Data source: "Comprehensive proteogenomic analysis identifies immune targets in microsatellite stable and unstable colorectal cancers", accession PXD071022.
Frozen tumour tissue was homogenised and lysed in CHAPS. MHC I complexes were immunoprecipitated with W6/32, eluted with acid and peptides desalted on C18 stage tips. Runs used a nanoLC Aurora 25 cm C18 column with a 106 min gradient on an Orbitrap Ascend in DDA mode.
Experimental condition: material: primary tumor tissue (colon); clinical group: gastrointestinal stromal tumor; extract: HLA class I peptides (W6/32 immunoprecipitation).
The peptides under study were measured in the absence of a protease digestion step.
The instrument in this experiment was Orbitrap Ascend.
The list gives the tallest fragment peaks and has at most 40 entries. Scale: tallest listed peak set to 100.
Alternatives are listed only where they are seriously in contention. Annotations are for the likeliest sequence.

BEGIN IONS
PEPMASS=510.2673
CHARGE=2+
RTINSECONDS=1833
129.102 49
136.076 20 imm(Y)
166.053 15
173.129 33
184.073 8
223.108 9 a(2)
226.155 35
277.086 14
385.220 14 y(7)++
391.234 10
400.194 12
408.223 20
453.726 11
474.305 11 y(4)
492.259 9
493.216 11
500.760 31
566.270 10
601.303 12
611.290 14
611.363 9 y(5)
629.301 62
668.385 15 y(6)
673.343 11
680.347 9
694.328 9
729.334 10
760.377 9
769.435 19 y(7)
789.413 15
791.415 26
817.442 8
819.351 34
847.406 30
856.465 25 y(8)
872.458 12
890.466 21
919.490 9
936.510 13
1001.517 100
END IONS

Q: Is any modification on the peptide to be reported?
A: Nope.

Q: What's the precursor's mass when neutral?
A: Evaluating 2 × (m/z − 1.00728) gives 1018.520 Da.

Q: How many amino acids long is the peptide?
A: 9 residues in total.

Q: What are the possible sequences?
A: YSTGHVSRL [confident]

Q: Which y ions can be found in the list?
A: y4, y5, y6, y7 and y8.

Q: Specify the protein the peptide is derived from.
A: Polycystin-1 (PKD1, P98161), residues 3307 to 3315.

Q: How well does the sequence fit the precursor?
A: Computed m/z 510.2671, giving +0.4 ppm error.

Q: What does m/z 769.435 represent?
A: m/z 769.435 is due to y(7), that is, the last 7 residues (TGHVSRL), charge 1+.